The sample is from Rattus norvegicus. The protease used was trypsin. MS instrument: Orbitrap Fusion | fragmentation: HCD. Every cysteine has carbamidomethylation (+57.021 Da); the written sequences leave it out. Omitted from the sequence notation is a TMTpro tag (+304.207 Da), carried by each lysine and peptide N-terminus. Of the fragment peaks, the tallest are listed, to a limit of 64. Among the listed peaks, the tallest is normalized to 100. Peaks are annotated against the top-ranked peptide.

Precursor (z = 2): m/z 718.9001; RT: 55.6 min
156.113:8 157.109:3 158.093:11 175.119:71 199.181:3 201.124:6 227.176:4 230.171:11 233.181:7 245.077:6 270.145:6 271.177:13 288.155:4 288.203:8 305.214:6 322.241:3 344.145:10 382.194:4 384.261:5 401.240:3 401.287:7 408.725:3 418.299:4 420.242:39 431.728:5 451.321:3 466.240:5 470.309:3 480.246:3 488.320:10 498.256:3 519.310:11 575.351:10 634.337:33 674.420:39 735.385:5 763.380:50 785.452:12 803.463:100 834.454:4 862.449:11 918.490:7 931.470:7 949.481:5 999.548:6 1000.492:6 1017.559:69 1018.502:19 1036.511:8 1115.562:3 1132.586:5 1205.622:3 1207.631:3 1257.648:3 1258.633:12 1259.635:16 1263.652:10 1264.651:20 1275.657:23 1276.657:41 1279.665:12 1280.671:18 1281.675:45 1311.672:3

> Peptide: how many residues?
Number of residues: 10.

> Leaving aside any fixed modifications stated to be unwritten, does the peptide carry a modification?
Modifications to report: none.

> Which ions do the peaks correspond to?
175.119: y1 +R | 288.203: y2 +L | 401.287: y3 +L | 488.320: y4 +S | 575.351: y5 +S | 674.420: y6 +V | 803.463: y7 +E | 918.490: y8 +D | 1017.559: y9 +V | 420.242: b1 +D | 519.310: b2 +V | 634.337: b3 +D | 763.380: b4 +E | 862.449: b5 +V | 949.481: b6 +S | 1036.511: b7 +S | 157.109: y1-18 | 158.093: y1-17 | 271.177: y2-17 | 384.261: y3-17 | 470.309: y4-18 | 785.452: y7-18 | 999.548: y9-18 | 931.470: b6-18 | 1018.502: b7-18 | 735.385: a4 | 834.454: a5 | 199.181: int. LL-28 | 201.124: int. SL | 227.176: int. LL | 245.077: int. DE | 270.145: int. SSL-18 | 288.155: int. SSL | 344.145: int. VDE | 401.240: int. SSLL | 305.214: tag ion

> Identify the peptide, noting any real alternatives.
DVDEVSSLLR (99%)

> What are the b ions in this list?
b1, b2, b3, b4, b5, b6 and b7.